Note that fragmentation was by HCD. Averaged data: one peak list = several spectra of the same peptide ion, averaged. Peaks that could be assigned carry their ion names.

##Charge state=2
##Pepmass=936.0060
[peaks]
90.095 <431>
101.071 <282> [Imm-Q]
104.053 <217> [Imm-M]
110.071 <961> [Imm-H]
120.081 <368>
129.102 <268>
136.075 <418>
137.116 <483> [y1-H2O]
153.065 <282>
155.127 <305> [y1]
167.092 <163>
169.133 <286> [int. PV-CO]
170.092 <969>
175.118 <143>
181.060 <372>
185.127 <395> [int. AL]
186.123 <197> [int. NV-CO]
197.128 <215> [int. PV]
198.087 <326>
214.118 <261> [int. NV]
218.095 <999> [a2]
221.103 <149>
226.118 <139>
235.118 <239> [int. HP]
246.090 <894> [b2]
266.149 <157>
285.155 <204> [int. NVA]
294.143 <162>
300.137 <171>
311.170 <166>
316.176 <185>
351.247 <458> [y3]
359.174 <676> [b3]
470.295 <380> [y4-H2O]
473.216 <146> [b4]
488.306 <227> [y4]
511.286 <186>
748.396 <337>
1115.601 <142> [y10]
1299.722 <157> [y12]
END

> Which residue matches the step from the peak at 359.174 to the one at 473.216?
The interval measures 114.042 and matches asparagine (N), residue mass 114.043.

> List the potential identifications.
1. NMINVALNNGTLQHPVK[+8.0142] (almost certain, 99%)

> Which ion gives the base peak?
The m/z 218.095 peak is a2, meaning the first 2 residues (NM), charge 1+, minus CO.

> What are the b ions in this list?
b2, b3 and b4.

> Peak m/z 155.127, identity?
Peak m/z 155.127 -> y1: the last residue (K), charge 1+.